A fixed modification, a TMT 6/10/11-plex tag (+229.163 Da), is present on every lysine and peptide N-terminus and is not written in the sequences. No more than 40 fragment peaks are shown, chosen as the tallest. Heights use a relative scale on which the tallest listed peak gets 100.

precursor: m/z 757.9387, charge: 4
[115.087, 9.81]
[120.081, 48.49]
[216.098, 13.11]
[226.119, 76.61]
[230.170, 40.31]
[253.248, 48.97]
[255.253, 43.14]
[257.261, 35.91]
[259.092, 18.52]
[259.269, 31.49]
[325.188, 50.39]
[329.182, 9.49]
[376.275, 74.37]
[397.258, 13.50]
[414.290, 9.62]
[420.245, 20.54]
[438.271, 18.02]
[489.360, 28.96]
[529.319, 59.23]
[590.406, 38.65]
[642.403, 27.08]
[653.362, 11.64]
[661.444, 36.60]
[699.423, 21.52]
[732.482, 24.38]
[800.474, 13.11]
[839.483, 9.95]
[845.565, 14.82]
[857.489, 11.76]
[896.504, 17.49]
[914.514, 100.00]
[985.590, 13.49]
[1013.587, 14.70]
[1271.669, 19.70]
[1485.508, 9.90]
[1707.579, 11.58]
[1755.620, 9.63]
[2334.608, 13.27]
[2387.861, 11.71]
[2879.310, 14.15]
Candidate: LADIGTGGVEEFLPQVISQIAATIK
Probability: 0.99
Elemental formula: C132[13C]8H232N30[15N]2O41
Precursor mass error: -0.2 ppm
Intensity explained: 75%
Bond coverage: 15 of 24
Protein: Uncharacterized protein (KIW84_030195, A0A9D5AVW8)
Location: 176-200
Stretches of unproven order: L1-A2, F12-Q19
Assignments:
m/z 120.081: immonium F
m/z 216.098: int. SQ
m/z 226.119: int. PQ
m/z 230.170: cleaved tag
m/z 259.092: int. EE
m/z 325.188: int. PQV
m/z 329.182: int. ISQ
m/z 376.275: y1
m/z 414.290: b2
m/z 438.271: int. LPQV
m/z 489.360: y2
m/z 529.319: b3
m/z 590.406: y3
m/z 642.403: b4
m/z 653.362: int. PQVISQ
m/z 661.444: y4
m/z 699.423: b5
m/z 732.482: y5
m/z 800.474: b6
m/z 839.483: b7-H2O
m/z 845.565: y6
m/z 857.489: b7
m/z 896.504: b8-H2O
m/z 914.514: b8
m/z 985.590: a9
m/z 1013.587: b9
m/z 1271.669: b11

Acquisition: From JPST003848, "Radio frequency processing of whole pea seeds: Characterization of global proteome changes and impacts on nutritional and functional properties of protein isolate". This one is from Lathyrus oleraceus subsp. oleraceus. Protease: trypsin. The experiment used Q Exactive as its mass spectrometer.